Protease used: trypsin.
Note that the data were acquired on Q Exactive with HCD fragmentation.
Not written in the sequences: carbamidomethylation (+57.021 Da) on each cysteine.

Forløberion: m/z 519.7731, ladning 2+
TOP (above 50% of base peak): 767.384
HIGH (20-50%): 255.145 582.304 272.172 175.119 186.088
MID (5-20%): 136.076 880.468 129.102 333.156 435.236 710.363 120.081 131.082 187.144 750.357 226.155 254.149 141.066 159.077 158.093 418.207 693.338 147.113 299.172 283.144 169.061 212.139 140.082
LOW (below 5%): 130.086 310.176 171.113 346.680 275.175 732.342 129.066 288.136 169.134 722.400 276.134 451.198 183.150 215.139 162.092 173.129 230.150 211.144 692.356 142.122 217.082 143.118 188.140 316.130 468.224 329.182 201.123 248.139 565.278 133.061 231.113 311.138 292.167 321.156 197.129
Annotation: 175.12 -> y1; 272.17 -> y2; 435.24 -> y3; 582.30 -> y4; 710.36 -> y5; 880.47 -> y7; 159.08 -> b2; 329.18 -> b4; 158.09 -> y1-17; 255.15 -> y2-17; 418.21 -> y3-17; 565.28 -> y4-17; 283.14 -> y4-17^2+; 693.34 -> y5-17; 141.07 -> b2-18; 254.15 -> b3-18; 131.08 -> a2; 143.12 -> int. IG-28; 171.11 -> int. IG; 186.09 -> int. GQ; 187.14 -> int. TI-28; 197.13 -> int. TI-18; 215.14 -> int. TI; 248.14 -> int. QF-28; 276.13 -> int. QF; 299.17 -> int. IGQ; 311.14 -> int. FY; 333.16 -> int. GQF; 120.08 -> F immonium; 136.08 -> Y immonium
Match: GTIGQFYPR
Confidence in the match: high
PTMs: none
Intensity explained: 61%
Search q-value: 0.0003
Order not fixed by the main ion series: G1-T2, I3-G4